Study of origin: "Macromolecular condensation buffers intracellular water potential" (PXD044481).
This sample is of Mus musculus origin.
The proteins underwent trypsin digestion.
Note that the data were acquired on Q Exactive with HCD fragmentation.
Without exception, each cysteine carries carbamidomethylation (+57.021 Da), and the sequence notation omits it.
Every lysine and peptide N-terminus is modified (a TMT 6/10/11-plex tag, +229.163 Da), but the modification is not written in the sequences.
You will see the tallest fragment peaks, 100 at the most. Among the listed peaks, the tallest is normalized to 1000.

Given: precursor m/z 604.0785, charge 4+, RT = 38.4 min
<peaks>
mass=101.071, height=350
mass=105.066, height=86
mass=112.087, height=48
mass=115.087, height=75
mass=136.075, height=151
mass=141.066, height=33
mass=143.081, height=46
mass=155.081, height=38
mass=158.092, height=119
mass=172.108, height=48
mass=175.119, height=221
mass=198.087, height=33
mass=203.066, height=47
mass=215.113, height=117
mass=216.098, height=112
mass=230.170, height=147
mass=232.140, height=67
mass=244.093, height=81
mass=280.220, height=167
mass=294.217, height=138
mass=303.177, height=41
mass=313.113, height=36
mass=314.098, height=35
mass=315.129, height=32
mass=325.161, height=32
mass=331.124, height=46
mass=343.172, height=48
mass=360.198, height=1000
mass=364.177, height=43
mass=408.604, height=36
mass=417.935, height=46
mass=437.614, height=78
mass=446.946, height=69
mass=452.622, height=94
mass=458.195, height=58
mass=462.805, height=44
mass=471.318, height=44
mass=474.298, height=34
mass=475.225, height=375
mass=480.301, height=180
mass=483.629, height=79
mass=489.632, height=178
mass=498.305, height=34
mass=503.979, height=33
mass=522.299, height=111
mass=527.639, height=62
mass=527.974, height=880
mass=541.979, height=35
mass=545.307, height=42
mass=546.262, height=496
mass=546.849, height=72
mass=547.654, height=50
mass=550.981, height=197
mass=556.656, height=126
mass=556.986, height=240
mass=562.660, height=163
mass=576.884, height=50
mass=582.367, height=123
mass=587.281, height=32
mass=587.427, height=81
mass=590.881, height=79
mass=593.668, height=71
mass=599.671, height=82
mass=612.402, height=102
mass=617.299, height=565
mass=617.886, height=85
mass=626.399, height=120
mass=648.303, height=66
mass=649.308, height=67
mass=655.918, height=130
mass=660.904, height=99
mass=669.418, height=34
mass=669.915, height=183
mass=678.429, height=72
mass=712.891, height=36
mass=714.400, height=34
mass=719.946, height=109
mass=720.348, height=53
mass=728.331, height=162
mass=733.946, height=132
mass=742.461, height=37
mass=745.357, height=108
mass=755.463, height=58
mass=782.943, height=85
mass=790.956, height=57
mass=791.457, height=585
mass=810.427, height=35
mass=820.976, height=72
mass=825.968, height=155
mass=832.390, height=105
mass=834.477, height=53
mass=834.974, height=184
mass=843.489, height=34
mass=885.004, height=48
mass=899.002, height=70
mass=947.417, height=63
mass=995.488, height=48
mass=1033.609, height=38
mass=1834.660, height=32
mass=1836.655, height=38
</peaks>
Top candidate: KPTRPAAASQDSQAADGAGR - confident, 99%
Modified residues: only the fixed ones | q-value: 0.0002 | Protein match: KN motif and ankyrin repeat domain-containing protein 2 (Kank2, Q8BX02) | Organism: Mus musculus | Neutral mass: 2412.285 Da | Stretches of unproven order: P2-R4, P5-A7
Marked peaks:
m/z 175.12: y(1)
m/z 232.14: y(2)
m/z 303.18: y(3)
m/z 360.20: y(4)
m/z 475.23: y(5)
m/z 546.26: y(6)
m/z 617.30: y(7)
m/z 745.36: y(8)
m/z 832.39: y(9)
m/z 947.42: y(10)
m/z 587.43: b(1)
m/z 294.22: b(1)^2+
m/z 471.32: b(4)^2+
m/z 590.88: b(7)^2+
m/z 626.40: b(8)^2+
m/z 417.94: b(8)^3+
m/z 669.92: b(9)^2+
m/z 446.95: b(9)^3+
m/z 733.95: b(10)^2+
m/z 489.63: b(10)^3+
m/z 791.46: b(11)^2+
m/z 527.97: b(11)^3+
m/z 834.97: b(12)^2+
m/z 556.99: b(12)^3+
m/z 899.00: b(13)^2+
m/z 599.67: b(13)^3+
m/z 158.09: y(1)-NH3
m/z 215.11: y(2)-NH3
m/z 343.17: y(4)-NH3
m/z 458.20: y(5)-NH3
m/z 728.33: y(8)-NH3
m/z 364.18: y(8)-H2O^2+
m/z 462.81: b(4)-NH3^2+
m/z 546.85: b(6)-NH3^2+
m/z 582.37: b(7)-NH3^2+
m/z 617.89: b(8)-NH3^2+
m/z 660.90: b(9)-H2O^2+
m/z 782.94: b(11)-NH3^2+
m/z 825.97: b(12)-H2O^2+
m/z 115.09: int. AA-CO
m/z 143.08: int. AA
m/z 198.09: int. SQ-H2O
m/z 203.07: int. DS
m/z 216.10: int. SQ
m/z 244.09: int. QD
m/z 313.11: int. SQD-H2O
m/z 315.13: int. AADG
m/z 331.12: int. SQD
m/z 101.07: Imm-Q
m/z 112.09: Imm-R-NH3
m/z 230.17: tag ion